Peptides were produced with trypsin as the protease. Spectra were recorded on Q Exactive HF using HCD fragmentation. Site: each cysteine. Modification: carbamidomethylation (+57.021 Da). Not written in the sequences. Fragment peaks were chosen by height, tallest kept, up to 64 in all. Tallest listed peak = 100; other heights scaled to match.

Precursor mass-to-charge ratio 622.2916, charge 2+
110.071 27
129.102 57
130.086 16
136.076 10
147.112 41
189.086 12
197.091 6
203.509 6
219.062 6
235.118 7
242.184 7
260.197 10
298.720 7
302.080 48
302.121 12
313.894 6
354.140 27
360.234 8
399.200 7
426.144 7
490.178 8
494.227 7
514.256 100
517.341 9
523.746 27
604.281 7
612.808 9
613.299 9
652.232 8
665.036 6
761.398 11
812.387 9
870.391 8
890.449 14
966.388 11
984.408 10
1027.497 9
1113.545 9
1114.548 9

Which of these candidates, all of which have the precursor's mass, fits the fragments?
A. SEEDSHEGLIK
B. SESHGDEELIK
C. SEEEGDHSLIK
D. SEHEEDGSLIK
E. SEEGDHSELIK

SEHEEDGSLIK, choice D. Number of matched b and y ions: 5 for A, 5 for B, 5 for C, 9 for D and 5 for E.

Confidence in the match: very strong
Fragment ions: {"147.112": "y1", "260.197": "y2", "517.341": "y5", "761.398": "y7", "890.449": "y8", "1027.497": "y9", "514.256": "y9++", "354.140": "b3", "984.408": "b9", "129.102": "y1-H2O", "130.086": "y1-NH3", "242.184": "y2-H2O", "966.388": "b9-H2O", "189.086": "a2", "613.299": "prec-H2O++", "110.071": "imm(H)"}